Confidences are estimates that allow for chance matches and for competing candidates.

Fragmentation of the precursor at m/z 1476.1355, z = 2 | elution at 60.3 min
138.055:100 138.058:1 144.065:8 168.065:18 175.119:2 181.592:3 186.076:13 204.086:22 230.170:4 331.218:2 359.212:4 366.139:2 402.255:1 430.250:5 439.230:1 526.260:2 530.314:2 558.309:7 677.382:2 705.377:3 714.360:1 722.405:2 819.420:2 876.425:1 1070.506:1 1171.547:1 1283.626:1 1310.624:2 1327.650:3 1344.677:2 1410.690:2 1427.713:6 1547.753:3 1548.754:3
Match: [TMT6plex]-EAQFNSTYR carrying about 1607 Da of N-glycan of unsettled composition
Chance of being right: 90%
Observed mass: 2950.256 Da
Interpreted peaks: 138.055 HexNAc fragment oxonium, 144.065 HexNAc fragment oxonium, 168.065 HexNAc-2H2O oxonium, 175.119 y1, 186.076 HexNAc-H2O oxonium, 204.086 HexNAc oxonium, 230.170 whole tag, 331.218 a1, 359.212 b1, 366.139 HexHexNAc oxonium, 402.255 a2, 430.250 b2, 439.230 y3, 526.260 y4, 530.314 a3, 558.309 b3, 677.382 a4, 705.377 b4, 819.420 b5, 1344.677 Y0, 1547.753 Y1, 1548.754 Y1 isotope

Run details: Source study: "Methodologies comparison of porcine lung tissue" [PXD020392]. The sample was taken from Sus scrofa domesticus. Conditions of this sample: material: lung tissue; tmt mix: control and hydrogen sulfide inhalation lung samples; fraction: fraction 4. Digested with trypsin. The instrument was Orbitrap Fusion Lumos, and the fragmentation method was HCD.